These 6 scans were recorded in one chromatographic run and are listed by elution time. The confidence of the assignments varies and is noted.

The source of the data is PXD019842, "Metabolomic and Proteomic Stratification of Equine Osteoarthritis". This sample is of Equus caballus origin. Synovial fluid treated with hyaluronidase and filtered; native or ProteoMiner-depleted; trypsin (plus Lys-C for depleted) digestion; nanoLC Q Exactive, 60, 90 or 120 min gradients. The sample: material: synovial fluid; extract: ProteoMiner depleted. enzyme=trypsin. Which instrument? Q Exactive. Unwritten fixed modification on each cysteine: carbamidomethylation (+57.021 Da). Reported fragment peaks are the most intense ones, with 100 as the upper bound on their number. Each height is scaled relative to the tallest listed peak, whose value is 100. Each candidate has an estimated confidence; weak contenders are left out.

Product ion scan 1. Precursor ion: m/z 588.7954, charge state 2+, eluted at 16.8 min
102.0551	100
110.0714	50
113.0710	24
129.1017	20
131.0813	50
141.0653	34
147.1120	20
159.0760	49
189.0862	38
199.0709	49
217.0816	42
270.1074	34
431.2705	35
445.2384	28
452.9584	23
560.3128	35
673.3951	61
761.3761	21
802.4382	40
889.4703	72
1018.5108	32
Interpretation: ASESELERQK (0.99)
Monoisotopic mass: 1175.5782 Da
Precursor error: -1.7 ppm
Share of listed intensity explained: 86%
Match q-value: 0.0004
Fragment ions:
immonium E	102.0551
y7	889.4703
y5	673.3951
a2	131.0813
b2	159.0760
SE-H2O internal	199.0709
SE internal	217.0816
y6	802.4382
SE-CO internal	189.0862
y4	560.3128
y3	431.2705
b3-H2O	270.1074
b2-H2O	141.0653
y8	1018.5108
y7++	445.2384
y1-H2O	129.1017
y1	147.1120

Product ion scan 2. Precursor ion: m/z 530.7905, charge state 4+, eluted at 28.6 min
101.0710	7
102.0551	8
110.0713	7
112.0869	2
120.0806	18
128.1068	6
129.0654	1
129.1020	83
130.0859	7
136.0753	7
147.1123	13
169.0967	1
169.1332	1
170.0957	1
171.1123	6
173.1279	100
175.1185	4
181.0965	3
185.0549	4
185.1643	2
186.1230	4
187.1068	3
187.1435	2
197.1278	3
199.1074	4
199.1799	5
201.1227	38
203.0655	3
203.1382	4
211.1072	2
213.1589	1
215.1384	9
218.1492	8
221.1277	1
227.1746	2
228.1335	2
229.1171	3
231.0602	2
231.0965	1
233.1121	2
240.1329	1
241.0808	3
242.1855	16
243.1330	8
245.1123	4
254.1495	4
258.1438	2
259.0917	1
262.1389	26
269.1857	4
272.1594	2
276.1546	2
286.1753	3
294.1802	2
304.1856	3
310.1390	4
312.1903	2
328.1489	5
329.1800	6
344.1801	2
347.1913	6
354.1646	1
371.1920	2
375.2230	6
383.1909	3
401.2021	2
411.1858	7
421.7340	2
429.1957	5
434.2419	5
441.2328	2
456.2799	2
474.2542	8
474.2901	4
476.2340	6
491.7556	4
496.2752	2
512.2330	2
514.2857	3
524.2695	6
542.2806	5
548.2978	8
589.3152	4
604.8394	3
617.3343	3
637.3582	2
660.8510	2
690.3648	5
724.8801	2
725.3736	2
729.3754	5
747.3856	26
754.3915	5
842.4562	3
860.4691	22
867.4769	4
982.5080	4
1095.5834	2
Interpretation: LPTETLQELLDLHRANEK (0.90)
Monoisotopic mass: 2119.1273 Da
Precursor error: +2.6 ppm
Share of listed intensity explained: 30%
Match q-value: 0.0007
Fragment ions:
y1-H2O	129.1020
y1	147.1123
y9++	548.2978
immonium E	102.0551
immonium Q	101.0710
y1-NH3	130.0859
immonium H	110.0713
b5-H2O	524.2695
y6	754.3915
y7++	434.2419
b5	542.2806
y7	867.4769
y8++	491.7556
y8	982.5080
y10++	604.8394
y5	617.3343
a5	514.2857
b3-H2O	294.1802
b6-H2O	637.3582
y2-H2O	258.1438
b4	441.2328
y9	1095.5834
b3	312.1903
y12-NH3++	724.8801
immonium R-NH3	112.0869
y2	276.1546
y11-NH3++	660.8510
Likely interfering peptide: SLLGTLEEAK/2 at m/z 530.80, with b2 201.1227, y2 218.1492, y3 347.1913, y4 476.2340, y5 589.3152, y6 690.3648, y7 747.3856, y8 860.4691

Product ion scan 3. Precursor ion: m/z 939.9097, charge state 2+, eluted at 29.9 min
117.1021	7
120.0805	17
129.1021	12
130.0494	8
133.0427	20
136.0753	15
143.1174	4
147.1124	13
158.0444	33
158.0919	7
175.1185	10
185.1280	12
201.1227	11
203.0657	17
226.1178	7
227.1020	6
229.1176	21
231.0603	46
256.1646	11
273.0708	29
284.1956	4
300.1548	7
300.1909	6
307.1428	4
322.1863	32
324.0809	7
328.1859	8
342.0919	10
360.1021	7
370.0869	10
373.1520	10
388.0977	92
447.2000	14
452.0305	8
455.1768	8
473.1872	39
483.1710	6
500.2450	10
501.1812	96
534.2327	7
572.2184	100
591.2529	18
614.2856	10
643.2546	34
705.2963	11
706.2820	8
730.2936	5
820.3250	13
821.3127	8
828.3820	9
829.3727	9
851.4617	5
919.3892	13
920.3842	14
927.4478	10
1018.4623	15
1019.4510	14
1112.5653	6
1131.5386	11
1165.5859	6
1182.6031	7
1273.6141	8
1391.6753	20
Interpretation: unknown

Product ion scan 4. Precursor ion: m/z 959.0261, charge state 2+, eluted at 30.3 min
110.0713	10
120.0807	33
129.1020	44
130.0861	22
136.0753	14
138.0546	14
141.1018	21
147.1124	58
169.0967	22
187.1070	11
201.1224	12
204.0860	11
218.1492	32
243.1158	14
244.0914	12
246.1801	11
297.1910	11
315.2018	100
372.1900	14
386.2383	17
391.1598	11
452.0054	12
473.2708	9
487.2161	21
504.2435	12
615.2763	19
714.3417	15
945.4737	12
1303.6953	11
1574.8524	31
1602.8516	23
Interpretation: ILDRFGNEVTSVLSAPAK (0.90)
Monoisotopic mass: 1916.0367 Da
Precursor error: +0.5 ppm
Share of listed intensity explained: 71%
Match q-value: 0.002
Fragment ions:
y3	315.2018
y1	147.1124
y1-H2O	129.1020
immonium F	120.0807
y2	218.1492
a15	1574.8524
b15	1602.8516
AP internal	169.0967
y1-NH3	130.0861
AP-CO internal	141.1018
y4	386.2383
b8	945.4737
y2-NH3	201.1224
NE internal	244.0914
y3-H2O	297.1910
SV internal	187.1070
y5	473.2708

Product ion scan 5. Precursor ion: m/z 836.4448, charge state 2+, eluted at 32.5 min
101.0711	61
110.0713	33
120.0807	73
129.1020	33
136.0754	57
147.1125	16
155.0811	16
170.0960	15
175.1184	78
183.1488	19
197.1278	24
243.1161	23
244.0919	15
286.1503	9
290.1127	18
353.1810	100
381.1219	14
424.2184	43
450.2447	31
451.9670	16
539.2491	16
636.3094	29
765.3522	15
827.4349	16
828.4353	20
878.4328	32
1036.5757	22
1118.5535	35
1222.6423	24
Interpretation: [Gln->pyro-Glu]-QLQALTRLEGEFQR (0.99)
Monoisotopic mass: 1670.8740 Da
Precursor error: +0.6 ppm
Share of listed intensity explained: 66%
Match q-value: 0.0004
Fragment ions:
b3	353.1810
y1	175.1184
immonium F	120.0807
immonium Q	101.0711
b4	424.2184
y9-NH3	1118.5535
y7	878.4328
y3	450.2447
y5	636.3094
b11	1222.6423
a2	197.1278
b9	1036.5757
parent-H2O++	827.4349
y6	765.3522
y2-NH3	286.1503

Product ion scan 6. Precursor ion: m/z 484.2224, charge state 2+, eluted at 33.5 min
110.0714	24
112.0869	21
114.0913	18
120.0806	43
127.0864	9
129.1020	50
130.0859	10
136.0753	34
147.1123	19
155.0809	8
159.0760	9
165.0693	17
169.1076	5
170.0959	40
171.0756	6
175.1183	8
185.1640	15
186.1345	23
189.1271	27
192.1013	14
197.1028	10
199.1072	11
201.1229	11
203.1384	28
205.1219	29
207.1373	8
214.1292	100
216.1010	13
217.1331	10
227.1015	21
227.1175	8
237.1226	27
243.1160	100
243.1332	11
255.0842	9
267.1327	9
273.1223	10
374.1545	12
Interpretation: unknown